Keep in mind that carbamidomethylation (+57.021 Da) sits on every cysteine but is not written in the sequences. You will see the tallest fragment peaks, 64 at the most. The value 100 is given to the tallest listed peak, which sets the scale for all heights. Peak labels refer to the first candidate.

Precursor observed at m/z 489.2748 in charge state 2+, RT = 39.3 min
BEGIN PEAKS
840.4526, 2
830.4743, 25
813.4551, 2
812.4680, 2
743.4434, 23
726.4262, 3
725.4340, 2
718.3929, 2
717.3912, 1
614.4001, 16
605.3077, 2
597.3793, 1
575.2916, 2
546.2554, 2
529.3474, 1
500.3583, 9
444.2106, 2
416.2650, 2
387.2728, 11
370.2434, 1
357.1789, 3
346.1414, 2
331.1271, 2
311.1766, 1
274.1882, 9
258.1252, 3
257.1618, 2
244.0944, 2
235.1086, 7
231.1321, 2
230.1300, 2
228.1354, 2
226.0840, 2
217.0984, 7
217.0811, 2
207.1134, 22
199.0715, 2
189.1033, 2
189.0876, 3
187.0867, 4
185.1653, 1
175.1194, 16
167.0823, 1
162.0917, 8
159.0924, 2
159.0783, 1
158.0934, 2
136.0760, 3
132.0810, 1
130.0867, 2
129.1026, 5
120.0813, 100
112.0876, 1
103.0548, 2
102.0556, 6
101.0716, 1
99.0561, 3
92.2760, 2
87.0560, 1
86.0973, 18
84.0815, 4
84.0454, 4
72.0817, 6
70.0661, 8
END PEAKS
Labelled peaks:
175.12,y1 +R
274.19,y2 +V
387.27,y3 +L
500.36,y4 +L
614.40,y5 +N
743.44,y6 +E
830.47,y7 +S
235.11,b2 +FS
158.09,y1-NH3
257.16,y2-NH3
370.24,y3-NH3
597.38,y5-NH3
725.43,y6-H2O
812.47,y7-H2O
813.46,y7-NH3
217.10,b2-H2O
346.14,b3-H2O
207.11,a2
189.09,int. SE-CO
199.07,int. SE-H2O
217.08,int. SE
226.08,int. EN-H2O
228.14,int. NL
244.09,int. EN
331.13,int. SEN
357.18,int. ENL
444.21,int. SENL
72.08,imm V
84.05,imm E-H2O
86.10,imm L/I
87.06,imm N
102.06,imm E
112.09,imm R-NH3
120.08,imm F
Call: FSENLLVR
Probability: 99%
Formula: C44H72N12O13
Explained intensity: 81%
Bonds covered: 7 of 7
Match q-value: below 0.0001
From protein: Translocon Sec61/SecY plug domain-containing protein (FUG_LOCUS237212, A0A2H3GR16)
Location: 314-321
Order not fixed by the main ion series: none

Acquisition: Organism: Fusarium graminearum. Experimental condition: extract: stress granule-enriched fraction. Proteolysis: trypsin. MS instrument: Q Exactive.